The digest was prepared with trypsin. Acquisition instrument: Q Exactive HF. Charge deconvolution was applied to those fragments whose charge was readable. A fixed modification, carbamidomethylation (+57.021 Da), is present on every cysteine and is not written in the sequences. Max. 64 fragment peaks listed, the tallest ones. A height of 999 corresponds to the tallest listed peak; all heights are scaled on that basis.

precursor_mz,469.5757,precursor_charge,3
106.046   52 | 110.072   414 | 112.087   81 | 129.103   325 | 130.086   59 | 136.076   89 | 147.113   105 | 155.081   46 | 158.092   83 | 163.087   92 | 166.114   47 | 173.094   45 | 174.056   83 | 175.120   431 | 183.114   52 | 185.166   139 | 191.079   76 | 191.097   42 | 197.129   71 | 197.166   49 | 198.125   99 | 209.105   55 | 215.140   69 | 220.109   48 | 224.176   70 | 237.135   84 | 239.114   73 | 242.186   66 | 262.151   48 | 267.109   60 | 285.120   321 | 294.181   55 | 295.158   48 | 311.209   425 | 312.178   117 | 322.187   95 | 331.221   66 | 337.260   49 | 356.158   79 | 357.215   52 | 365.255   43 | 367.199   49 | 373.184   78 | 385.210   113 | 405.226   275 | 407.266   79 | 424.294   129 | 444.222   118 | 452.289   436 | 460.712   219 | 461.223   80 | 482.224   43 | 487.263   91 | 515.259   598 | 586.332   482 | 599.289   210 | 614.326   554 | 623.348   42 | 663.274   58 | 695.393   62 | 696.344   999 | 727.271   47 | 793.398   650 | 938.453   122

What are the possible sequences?
1. RTDAAVPPGTEHR (prob. 99%)

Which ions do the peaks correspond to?
110.072 imm(H), 112.087 imm(R-NH3), 155.081 int PG, 158.092 y1-NH3, 175.120 y1, 197.129 int VP, 239.114 int EH-CO, 267.109 int EH, 294.181 int VPP, 312.178 y2, 356.158 b3-NH3, 373.184 b3, 444.222 b4, 482.224 int PPGTE, 487.263 a5, 515.259 b5, 586.332 a6, 599.289 y5, 614.326 b6, 696.344 y6, 793.398 y7

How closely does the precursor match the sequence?
The m/z should be 469.5760 in theory, so the error is -0.7 ppm.